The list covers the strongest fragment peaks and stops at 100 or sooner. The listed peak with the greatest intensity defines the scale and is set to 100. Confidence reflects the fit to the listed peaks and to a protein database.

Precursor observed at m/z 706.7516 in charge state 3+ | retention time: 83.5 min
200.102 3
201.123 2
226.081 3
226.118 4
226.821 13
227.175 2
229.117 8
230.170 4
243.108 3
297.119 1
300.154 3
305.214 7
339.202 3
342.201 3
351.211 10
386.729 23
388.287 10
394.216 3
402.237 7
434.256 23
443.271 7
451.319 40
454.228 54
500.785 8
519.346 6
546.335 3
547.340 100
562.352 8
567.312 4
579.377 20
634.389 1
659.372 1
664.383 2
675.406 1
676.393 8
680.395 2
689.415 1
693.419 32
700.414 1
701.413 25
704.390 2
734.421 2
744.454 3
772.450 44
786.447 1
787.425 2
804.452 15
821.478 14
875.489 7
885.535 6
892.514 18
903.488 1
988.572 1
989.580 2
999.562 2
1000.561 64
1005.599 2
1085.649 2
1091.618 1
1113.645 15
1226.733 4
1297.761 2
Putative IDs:
* (+304.21)-EIPGALDLLAQNQK(+304.21), probability 99%
Chemical formula: C82[13C]14H162N20[15N]4O28 | Theoretical neutral mass: 2117.2341 Da | Precursor mass error: -0.6 ppm | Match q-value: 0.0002 | From protein: Putative 2-nitropropane dioxygenase (Bd1705, Q6MMD1) | Observed mass: 2117.233 Da | Stretches of unproven order: P3-G4
Peak annotations:
* 451.319 = y1
* 579.377 = y2
* 693.419 = y3
* 821.478 = y4
* 892.514 = y5
* 1005.599 = y6
* 434.256 = b1
* 547.340 = b2
* 701.413 = b4
* 772.450 = b5
* 885.535 = b6
* 1000.561 = b7
* 1113.645 = b8
* 1226.733 = b9
* 1297.761 = b10
* 562.352 = y2-NH3
* 675.406 = y3-H2O
* 676.393 = y3-NH3
* 804.452 = y4-NH3
* 875.489 = y5-NH3
* 988.572 = y6-NH3
* 700.414 = y10-H2O++
* 519.346 = a2
* 744.454 = a5
* 1085.649 = a8
* 200.102 = internal AQ
* 201.123 = internal LD-CO
* 226.118 = internal PGA
* 227.175 = internal LL
* 229.117 = internal LD
* 243.108 = internal QN
* 300.154 = internal ALD
* 339.202 = internal IPGA
* 342.201 = internal LDL
* 454.228 = internal PGALD
* 567.312 = internal PGALDL
* 305.214 = whole tag
* 989.580 = y6-NH3 iso1

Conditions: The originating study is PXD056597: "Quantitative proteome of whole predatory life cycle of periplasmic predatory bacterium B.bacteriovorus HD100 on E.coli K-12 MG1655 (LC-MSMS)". The material is from Bdellovibrio bacteriovorus HD100. Proteins were proteolysed with trypsin. The instrument used was Orbitrap Fusion Lumos.